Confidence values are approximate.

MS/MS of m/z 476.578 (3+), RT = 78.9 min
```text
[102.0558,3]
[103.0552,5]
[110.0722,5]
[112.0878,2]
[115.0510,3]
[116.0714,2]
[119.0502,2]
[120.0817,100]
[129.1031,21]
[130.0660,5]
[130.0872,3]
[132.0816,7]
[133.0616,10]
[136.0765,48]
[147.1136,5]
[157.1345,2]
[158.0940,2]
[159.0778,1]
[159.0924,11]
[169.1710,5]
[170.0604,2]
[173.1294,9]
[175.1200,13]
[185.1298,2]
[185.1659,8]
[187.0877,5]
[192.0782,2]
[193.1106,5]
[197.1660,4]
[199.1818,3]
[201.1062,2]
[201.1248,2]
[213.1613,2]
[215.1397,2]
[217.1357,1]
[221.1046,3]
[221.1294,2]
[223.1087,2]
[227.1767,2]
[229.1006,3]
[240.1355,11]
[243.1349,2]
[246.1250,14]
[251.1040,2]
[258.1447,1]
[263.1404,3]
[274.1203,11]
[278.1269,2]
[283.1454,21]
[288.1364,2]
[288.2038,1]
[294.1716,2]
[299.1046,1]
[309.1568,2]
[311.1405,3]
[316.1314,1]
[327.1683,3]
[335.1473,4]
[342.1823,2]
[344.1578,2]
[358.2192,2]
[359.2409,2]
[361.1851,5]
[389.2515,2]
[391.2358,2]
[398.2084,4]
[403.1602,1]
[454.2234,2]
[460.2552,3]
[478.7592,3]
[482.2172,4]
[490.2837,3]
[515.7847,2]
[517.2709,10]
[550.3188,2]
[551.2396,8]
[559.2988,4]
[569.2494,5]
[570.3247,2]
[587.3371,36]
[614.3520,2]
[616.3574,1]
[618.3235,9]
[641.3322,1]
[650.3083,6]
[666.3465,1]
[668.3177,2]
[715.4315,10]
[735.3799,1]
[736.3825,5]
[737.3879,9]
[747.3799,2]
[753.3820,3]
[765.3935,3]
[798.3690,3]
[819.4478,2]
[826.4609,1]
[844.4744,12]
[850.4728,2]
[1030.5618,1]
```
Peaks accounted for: 175.12 is y1, 359.24 is y3, 490.28 is y4, 587.34 is y5, 294.17 is y5^2+, 715.43 is y6, 358.22 is y6^2+, 844.47 is y7, 1030.56 is y8, 515.78 is y8^2+, 559.30 is y9^2+, 311.14 is b2, 158.09 is y1-NH3, 826.46 is y7-H2O, 283.15 is a2, 157.13 is internal LA-CO, 185.13 is internal LA, 201.11 is internal PM-CO, 223.11 is internal YS-CO, 229.10 is internal PM, 240.14 is internal EK-H2O, 246.13 is internal SW-CO, 251.10 is internal YS, 258.14 is internal EK, 274.12 is internal SW, 288.14 is internal WE-CO, 316.13 is internal WE, 403.16 is internal SWE, 102.06 is Imm-E, 112.09 is Imm-R-NH3, 120.08 is Imm-F, 136.08 is Imm-Y, 159.09 is Imm-W
Candidate sequences:
1. FYSWEKPMLAR (very strong)
Modifications: none
Molecular formula: C68H98N16O16S
Calculated monoisotopic mass: 1426.7067 Da
Matched intensity: 57%
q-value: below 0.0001
Protein match: Multiple drug resistance-associated protein-like transporter 1 (MLT1, Q5A762)
Position in protein: 522-532
Residues the ladder does not order: F1-Y2, L9-A10

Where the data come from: Organism of origin: Candida albicans. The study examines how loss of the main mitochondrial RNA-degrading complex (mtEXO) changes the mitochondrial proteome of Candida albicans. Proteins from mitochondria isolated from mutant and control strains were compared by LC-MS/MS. Experimental condition: material: isolated mitochondria; extract: FASP trypsin digest. Peptides were produced with trypsin as the protease. The instrument in this experiment was LTQ Orbitrap Elite; ions were fragmented by HCD.